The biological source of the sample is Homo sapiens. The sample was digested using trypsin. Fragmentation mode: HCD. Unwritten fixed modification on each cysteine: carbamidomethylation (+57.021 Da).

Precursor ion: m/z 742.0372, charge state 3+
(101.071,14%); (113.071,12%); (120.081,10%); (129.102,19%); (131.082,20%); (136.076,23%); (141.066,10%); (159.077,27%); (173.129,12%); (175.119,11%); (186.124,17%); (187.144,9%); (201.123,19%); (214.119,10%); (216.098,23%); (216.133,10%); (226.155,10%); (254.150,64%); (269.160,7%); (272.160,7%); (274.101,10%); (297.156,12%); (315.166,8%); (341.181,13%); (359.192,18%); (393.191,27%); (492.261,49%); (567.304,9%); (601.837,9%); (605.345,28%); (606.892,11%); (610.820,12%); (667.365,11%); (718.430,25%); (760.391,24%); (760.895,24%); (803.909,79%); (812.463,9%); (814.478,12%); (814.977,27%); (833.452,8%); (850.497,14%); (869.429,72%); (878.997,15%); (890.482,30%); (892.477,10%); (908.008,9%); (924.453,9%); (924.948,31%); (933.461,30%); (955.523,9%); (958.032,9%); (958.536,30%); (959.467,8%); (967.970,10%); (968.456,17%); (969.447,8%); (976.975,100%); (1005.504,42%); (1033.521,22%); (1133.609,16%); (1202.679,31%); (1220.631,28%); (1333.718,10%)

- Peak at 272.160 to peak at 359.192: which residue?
  gap=87.032; residue=serine (S); residue mass=87.032

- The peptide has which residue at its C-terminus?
  Arginine [R].

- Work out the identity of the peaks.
  y1 +R at 175.12; y3 +SM at 393.19; y4 +V at 492.26; y5 +I at 605.35; y6 +L at 718.43; y7 +D at 833.45; y8 +G at 890.48; y9 +D at 1005.50; y10 +K at 1133.61; y10^2 at 567.30; y11 +S at 1220.63; y11^2 at 610.82; y12 +L at 1333.72; y12^2 at 667.37; y14^2 +GE at 760.39; y15^2 +S at 803.91; y16^2 +M at 869.43; y17^2 +Q at 933.46; y18^2 +S at 976.98; y19^2 +L at 1033.52; b2 +GT at 159.08; b3 +L at 272.16; b4 +S at 359.19; y17-H2O^2 at 924.45; y17-NH3^2 at 924.95; y18-H2O^2 at 967.97; y18-NH3^2 at 968.46; b2-H2O at 141.07; b3-H2O at 254.15; b4-H2O at 341.18; a2 at 131.08; internal LS-CO at 173.13; internal LS at 201.12; internal SQ at 216.10; internal SK at 216.13; imm. Q at 101.07; y14^2 M+1 at 760.90

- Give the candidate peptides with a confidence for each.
  1) GTLSQMSGELSKDGDLIVSMR (confidence 0.99)